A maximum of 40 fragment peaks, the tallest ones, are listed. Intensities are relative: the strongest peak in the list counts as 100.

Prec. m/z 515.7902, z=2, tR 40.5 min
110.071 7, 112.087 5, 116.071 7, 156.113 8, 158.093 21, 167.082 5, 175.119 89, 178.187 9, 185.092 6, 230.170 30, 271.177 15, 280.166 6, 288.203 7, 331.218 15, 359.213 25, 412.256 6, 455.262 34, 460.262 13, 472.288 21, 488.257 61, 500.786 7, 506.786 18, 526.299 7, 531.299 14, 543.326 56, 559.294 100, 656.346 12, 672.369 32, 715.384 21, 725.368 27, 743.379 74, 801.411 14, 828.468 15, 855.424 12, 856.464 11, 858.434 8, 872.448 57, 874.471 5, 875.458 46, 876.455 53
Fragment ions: 175.119 -> y1 +R, 288.203 -> y2 +L, 472.288 -> y4 +PS, 543.326 -> y5 +A, 672.369 -> y6 +E, 359.213 -> b1 +[+229.1629]-E, 488.257 -> b2 +E, 559.294 -> b3 +A, 656.346 -> b4 +P, 743.379 -> b5 +S, 856.464 -> b6 +L, 158.093 -> y1-NH3, 271.177 -> y2-NH3, 455.262 -> y4-NH3, 526.299 -> y5-NH3, 725.368 -> b5-H2O, 331.218 -> a1, 460.262 -> a2, 531.299 -> a3, 715.384 -> a5, 828.468 -> a6, 506.786 -> parent-H2O(2+), 167.082 -> int(PS-H2O), 185.092 -> int(PS), 112.087 -> Imm-R-NH3, 230.170 -> tag ion
Likeliest peptide: [+229.1629]-EEAPSLR [99%]
Modifications: a TMT 6/10/11-plex tag on the N-terminus | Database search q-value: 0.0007 | From protein: Fibrinogen beta chain (FGB, P02675) | Position in protein: 54-60 | Neutral mass: 1029.566 Da | Residues whose order the peaks leave open: none

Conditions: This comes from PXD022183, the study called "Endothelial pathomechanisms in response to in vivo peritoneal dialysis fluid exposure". Source organism: Homo sapiens. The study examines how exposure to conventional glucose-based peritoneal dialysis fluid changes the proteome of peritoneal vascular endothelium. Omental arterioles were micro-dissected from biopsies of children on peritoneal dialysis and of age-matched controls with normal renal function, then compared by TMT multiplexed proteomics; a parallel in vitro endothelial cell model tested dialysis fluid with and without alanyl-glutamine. Enzymatic digestion was performed using trypsin. Measured on Q Exactive (HCD).